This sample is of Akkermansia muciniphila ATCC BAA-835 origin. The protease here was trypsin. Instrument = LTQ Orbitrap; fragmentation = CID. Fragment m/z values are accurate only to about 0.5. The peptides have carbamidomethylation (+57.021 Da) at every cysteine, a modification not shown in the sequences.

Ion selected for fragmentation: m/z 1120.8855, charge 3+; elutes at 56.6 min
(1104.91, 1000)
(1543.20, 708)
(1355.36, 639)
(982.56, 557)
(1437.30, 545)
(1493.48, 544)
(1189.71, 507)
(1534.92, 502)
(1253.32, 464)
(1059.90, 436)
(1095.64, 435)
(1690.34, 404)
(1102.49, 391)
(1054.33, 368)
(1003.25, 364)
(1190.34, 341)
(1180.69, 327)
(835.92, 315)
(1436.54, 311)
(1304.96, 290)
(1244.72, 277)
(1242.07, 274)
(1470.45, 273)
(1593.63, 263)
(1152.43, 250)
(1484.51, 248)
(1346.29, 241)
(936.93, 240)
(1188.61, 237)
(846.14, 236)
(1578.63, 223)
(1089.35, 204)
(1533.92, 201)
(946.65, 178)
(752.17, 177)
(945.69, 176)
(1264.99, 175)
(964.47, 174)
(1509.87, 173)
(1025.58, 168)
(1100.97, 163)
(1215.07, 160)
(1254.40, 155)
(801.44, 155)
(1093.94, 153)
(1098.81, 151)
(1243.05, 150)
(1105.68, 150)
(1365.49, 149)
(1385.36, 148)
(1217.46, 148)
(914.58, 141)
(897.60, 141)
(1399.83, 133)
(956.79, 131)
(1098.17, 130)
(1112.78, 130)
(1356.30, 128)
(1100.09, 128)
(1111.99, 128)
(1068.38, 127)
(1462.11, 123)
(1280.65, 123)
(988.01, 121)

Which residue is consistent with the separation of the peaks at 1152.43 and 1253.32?
The spacing of 100.89 matches threonine (T), whose residue mass is 101.05.

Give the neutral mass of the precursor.
3359.635 Da, where the mass equals 3 times (m/z − 1.00728).

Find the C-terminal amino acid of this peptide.
Arginine, i.e. R.

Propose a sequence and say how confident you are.
1. TEDVEKVAQELLDGYCQETGIETTYLVTR (confidence 90%)

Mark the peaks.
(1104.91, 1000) b19²⁺
(1543.20, 708) b27²⁺
(1355.36, 639) b24²⁺ or b12
(982.56, 557) y8
(1437.30, 545) b25²⁺
(1493.48, 544) b26²⁺
(1189.71, 507) b21²⁺
(1534.92, 502) ?
(1253.32, 464) y11
(1059.90, 436) y18²⁺
(1095.64, 435) y9 or b19-H2O²⁺
(1690.34, 404) ?
(1102.49, 391) ?
(1054.33, 368) b18²⁺
(1003.25, 364) y17²⁺
(1190.34, 341) ?
(1180.69, 327) y20²⁺
(835.92, 315) y14²⁺
(1436.54, 311) ?
(1304.96, 290) b23²⁺
(1244.72, 277) y21²⁺
(1242.07, 274) ?
(1470.45, 273) b13
(1593.63, 263) b28²⁺
(1152.43, 250) y10
(1484.51, 248) b26-H2O²⁺
(1346.29, 241) ?
(936.93, 240) ?
(1188.61, 237) ?
(846.14, 236) b15²⁺
(1578.63, 223) ?
(1089.35, 204) ?
(1533.92, 201) ?
(946.65, 178) ?
(752.17, 177) y6
(945.69, 176) y16²⁺
(1264.99, 175) ?
(964.47, 174) ?
(1509.87, 173) ?
(1025.58, 168) ?
(1100.97, 163) ?
(1215.07, 160) ?
(1254.40, 155) ?
(801.44, 155) ?
(1093.94, 153) ?
(1098.81, 151) ?
(1243.05, 150) ?
(1105.68, 150) ?
(1365.49, 149) y12-NH3
(1385.36, 148) ?
(1217.46, 148) ?
(914.58, 141) ?
(897.60, 141) ?
(1399.83, 133) ?
(956.79, 131) ?
(1098.17, 130) ?
(1112.78, 130) ?
(1356.30, 128) ?
(1100.09, 128) ?
(1111.99, 128) ?
(1068.38, 127) ?
(1462.11, 123) ?
(1280.65, 123) y22²⁺
(988.01, 121) ?

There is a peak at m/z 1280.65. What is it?
That peak, m/z 1280.65, is y22²⁺: the last 22 residues (AQELLDGYCQETGIETTYLVTR), charge 2+.

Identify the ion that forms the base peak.
m/z 1104.91 represents b19²⁺, namely the first 19 residues (TEDVEKVAQELLDGYCQET), charge 2+.

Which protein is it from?
Galactokinase (Amuc_0969, B2UQR6), residues 353 to 381.

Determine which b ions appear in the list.
b13, b15, b18, b19, b21, b23, b25, b26, b27 and b28.